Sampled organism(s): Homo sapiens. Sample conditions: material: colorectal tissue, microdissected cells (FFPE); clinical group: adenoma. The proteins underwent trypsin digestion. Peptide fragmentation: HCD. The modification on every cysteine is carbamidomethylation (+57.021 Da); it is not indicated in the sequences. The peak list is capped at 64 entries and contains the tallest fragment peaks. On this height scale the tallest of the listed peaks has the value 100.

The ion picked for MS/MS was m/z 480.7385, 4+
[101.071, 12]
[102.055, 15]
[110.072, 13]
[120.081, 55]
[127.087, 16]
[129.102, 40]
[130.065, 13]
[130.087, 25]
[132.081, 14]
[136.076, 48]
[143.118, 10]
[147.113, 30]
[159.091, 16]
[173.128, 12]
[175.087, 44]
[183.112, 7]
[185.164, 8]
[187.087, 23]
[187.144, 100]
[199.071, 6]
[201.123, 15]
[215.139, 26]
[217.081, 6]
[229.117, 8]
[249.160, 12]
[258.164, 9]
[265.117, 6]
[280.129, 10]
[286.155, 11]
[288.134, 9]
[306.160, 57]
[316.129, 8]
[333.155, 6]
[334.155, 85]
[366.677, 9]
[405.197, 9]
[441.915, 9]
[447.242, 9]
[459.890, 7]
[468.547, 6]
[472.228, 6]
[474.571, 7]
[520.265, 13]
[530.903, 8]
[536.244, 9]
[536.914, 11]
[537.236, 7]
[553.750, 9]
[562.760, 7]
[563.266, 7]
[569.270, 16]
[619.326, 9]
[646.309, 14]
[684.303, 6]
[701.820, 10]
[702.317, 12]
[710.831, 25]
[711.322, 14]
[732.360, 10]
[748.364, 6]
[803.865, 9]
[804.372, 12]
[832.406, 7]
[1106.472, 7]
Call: TIVWEGKN(deam)ENEVGRCK, 60% / TIVWEGKNEN(deam)EVGRCK, 40%
Same sequence; the site is what is uncertain.
Organism: Homo sapiens
Precursor neutral mass: 1918.925 Da
Assignments, taking the likeliest candidate: 102.06 is E immonium; 129.10 is y1-H2O; 130.09 is y1-NH3; 147.11 is y1; 159.09 is W immonium; 187.14 is a2; 215.14 is b2; 520.27 is y4; 536.24 is y13^3; 553.75 is y9^2; 569.27 is y14^3; 619.33 is y5; 646.31 is y11^2; 701.82 is y12-H2O^2; 702.32 is y12-NH3^2; 710.83 is y12^2; 748.36 is y6; 803.87 is y13^2; 804.37 is y13^2 M+1; 1106.47 is y9